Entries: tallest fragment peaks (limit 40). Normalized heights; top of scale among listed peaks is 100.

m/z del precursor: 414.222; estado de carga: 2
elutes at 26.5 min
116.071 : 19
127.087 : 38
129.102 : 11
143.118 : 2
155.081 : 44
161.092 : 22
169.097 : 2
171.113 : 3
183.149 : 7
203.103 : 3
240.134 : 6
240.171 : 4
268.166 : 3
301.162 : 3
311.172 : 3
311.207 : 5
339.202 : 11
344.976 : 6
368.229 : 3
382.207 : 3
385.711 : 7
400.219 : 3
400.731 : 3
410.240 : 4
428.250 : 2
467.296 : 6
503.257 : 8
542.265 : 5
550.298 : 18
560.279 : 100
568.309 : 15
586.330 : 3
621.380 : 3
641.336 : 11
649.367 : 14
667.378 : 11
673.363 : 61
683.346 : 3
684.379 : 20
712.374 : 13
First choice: GPIGSRGPS
Assignment confidence: confident
PTMs: none | Calculated mass: 826.4297 Da | Matched intensity: 55% | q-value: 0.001 | Protein match: Collagen alpha-2(I) chain (COL1A2, P08123) | Residues: 604-612 | Organism: Homo sapiens | Neutral mass: 826.429 Da | Stretches of unproven order: S5-G7, P8-S9
Fragment ions: y2 203.103; y5 503.257; y6 560.279; y7 673.363; y8(2+) 385.711; b2 155.081; b3 268.166; y6-18 542.265; a2 127.087; a3 240.171; int. IG-28 143.118; int. IG 171.113; int. GSR 301.162

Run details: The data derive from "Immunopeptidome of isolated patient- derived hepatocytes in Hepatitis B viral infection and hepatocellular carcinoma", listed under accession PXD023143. Sample source (organism): Homo sapiens. Sample conditions: extract: HLA-I bound peptides (immunoprecipitation). No enzymatic digestion preceded the measurement of these peptides. Fragmentation was carried out by HCD, with Orbitrap Fusion Lumos as the instrument.